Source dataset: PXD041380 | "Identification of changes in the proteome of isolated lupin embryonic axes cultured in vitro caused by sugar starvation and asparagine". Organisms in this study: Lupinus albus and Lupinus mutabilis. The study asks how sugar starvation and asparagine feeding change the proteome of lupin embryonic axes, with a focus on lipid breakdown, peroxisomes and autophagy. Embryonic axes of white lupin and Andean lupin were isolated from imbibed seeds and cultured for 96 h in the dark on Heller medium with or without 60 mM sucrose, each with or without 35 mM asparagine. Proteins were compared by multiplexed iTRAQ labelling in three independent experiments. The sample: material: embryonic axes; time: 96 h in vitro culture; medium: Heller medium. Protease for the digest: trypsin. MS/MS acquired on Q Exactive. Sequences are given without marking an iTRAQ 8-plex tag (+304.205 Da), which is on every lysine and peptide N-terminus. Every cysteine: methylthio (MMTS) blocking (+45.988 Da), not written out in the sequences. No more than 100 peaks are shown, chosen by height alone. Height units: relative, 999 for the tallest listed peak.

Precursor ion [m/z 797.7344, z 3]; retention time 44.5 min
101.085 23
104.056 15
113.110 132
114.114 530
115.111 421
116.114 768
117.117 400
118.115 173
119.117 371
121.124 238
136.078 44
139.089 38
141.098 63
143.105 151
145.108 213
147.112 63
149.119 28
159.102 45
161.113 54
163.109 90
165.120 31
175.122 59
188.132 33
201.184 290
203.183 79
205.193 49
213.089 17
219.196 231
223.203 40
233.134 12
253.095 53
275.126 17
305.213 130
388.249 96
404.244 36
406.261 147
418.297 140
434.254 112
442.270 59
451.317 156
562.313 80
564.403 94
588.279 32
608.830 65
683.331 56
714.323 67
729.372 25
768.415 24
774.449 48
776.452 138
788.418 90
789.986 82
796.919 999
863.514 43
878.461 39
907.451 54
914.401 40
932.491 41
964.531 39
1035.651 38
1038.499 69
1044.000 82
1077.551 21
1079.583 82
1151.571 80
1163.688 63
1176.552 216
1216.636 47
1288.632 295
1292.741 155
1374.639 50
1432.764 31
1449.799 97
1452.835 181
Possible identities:
  TPDMSAMHHDTSPDLK	99%
Chemical formula: C87[13C]14H163N27[15N]2O33S2
Precursor error: -0.3 ppm
Intensity explained: 41%
Order taken from the database: P2-A6, S12-D14
Marked peaks:
113.110 reporter
114.114 reporter
115.111 reporter
116.114 reporter
117.117 reporter
118.115 reporter
119.117 reporter
305.213 cleaved tag
406.261 b1+
451.317 y1+
564.403 y2+
588.279 b8++
608.830 y8++
714.323 b10++
863.514 y5+
907.451 b6+
914.401 b14++
1038.499 b7+
1079.583 y7+
1216.636 y8+